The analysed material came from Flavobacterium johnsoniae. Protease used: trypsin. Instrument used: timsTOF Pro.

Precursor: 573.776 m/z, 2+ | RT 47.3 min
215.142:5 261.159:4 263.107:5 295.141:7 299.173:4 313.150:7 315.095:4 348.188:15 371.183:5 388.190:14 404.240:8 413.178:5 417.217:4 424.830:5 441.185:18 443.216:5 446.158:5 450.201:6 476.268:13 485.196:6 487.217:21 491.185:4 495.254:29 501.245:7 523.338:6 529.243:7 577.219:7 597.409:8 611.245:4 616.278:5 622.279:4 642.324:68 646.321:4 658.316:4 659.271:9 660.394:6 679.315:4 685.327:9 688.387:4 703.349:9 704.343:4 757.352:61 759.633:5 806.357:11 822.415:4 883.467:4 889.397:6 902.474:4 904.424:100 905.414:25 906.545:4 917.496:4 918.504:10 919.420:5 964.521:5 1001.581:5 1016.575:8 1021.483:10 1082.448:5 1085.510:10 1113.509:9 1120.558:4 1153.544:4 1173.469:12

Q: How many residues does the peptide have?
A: Residues: 9.

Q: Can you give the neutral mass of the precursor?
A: 1145.537 Da, found by subtracting 1.00728 from the m/z and multiplying the difference by 2.

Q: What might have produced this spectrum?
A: EIFDFFSNK
Confidence in the match: confident, 99%
Alternative assignments: none

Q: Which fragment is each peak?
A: a2 (215.142), y2 (261.159), y5-NH3++ (313.150), y3 (348.188), b4-H2O (487.217), y4 (495.254), y5 (642.324), y6 (757.352), y7 (904.424)